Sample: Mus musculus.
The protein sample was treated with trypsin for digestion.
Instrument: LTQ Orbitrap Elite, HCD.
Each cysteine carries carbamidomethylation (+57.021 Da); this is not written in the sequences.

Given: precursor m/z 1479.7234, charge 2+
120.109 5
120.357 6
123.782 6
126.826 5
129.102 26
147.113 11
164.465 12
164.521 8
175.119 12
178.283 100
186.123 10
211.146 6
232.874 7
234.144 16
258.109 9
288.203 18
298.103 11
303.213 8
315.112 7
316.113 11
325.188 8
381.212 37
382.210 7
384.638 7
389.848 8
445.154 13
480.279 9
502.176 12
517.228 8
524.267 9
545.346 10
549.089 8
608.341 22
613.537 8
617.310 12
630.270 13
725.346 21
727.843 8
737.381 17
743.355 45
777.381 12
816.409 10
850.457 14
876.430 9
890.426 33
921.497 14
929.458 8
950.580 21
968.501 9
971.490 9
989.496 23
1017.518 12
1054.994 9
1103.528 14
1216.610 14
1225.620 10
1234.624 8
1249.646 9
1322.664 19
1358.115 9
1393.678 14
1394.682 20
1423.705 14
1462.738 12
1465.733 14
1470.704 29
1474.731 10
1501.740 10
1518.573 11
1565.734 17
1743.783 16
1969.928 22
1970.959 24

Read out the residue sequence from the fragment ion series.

Precursor neutral mass is 2957.432 Da (m/z 1479.7234, charge state 2+).

Starting from water plus a proton (19.018), the y series reads from the C-terminus:
y1 147.113: +128.095 = K
y2 234.144: +87.031 = S
y3 381.212: +147.068 = F
y4 480.279: +99.067 = V
y5 608.341: +128.062 = Q
y6 737.381: +129.040 = E
y7 850.457: +113.076 = L/I
y8 921.497: +71.040 = A
y? 1393.678: +472.181 = residues not identified by this step
y? 1969.928: +576.250 = residues not identified by this step
End of the y ladder to MH+: 988.51 = residues not identified by this step

b series read N-terminus first; origin at a proton (1.007):
b? 316.113: +315.106 = a gap that could be E + W
b? 445.154: +129.041 = E
b? 502.176: +57.022 = G
b? 630.270: +128.094 = K
b? 743.355: +113.085 = L/I
b? 890.426: +147.071 = F
b? 989.496: +99.070 = V
b? 1103.528: +114.032 = a gap consistent with N, or G + G
b? 1216.610: +113.082 = L/I
b? 1565.734: +349.124 = a gap that could be W + Y

From these steps alone: <gap 315.106>EGKLFV<gap 114.032>L<gap 349.124><gap 472.181>ALEQVFSK. Read L as L or I.

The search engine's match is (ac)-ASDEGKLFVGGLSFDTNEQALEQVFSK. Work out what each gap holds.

(ac)-ASD accounts for the 315.106 gap (calc. 315.107).
GG accounts for the 114.032 gap (calc. 114.043).
SFD accounts for the 349.124 gap (calc. 349.127).
TNEQ accounts for the 472.181 gap (calc. 472.192).
Its calculated mass is 2957.429 Da, and the precursor gives 2957.432.

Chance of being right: 99%
Fragment ions: y1-H2O = 129.102, y1 = 147.113, GK internal = 186.123, y2 = 234.144, EQ internal = 258.109, b3-H2O = 298.103, b3 = 316.113, y3 = 381.212, b4 = 445.154, y4 = 480.279, b5 = 502.176, y5 = 608.341, b6 = 630.270, b7-H2O = 725.346, y6 = 737.381, b7 = 743.355, y7 = 850.457, b8 = 890.426, y8 = 921.497, b9-H2O = 971.490, b9 = 989.496, b20(2+) = 1054.994, b11 = 1103.528, b12 = 1216.610, y12 = 1393.678, y12 iso1 = 1394.682, precursor-H2O(2+) = 1470.704, b15 = 1565.734, y18 = 1969.928